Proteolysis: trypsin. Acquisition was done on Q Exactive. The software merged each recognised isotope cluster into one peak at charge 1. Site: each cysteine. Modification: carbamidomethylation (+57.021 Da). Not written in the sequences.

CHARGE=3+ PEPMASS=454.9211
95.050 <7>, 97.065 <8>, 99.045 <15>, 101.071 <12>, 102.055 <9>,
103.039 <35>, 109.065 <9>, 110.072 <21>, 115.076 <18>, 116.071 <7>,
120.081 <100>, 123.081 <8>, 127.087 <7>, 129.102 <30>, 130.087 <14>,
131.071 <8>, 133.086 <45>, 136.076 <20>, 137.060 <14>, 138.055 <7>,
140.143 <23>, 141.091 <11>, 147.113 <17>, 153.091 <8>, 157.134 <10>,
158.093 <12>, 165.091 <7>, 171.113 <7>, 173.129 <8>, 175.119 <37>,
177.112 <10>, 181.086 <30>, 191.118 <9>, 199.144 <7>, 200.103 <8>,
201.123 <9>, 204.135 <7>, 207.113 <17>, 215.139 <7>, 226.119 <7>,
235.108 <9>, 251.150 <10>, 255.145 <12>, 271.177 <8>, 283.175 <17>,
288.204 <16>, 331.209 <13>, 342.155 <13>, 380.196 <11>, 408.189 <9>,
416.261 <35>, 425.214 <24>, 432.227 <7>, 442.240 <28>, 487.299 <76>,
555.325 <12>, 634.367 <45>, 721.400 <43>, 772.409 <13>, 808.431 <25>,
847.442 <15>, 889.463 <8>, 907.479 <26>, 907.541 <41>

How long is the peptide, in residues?
Residues: 12.

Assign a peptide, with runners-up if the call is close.
KGQQLSSFAQLR (99%)

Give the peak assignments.
101.071 [imm(Q)], 120.081 [imm(F)], 158.093 [y1-NH3], 175.119 [y1], 271.177 [y2-NH3], 288.204 [y2], 416.261 [y3], 425.214 [b4-NH3], 442.240 [b4], 487.299 [y4], 555.325 [b5], 634.367 [y5], 721.400 [y6], 808.431 [y7]

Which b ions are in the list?
b4 and b5.

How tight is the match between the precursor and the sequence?
Calc. m/z 454.9211, error -0.1 ppm.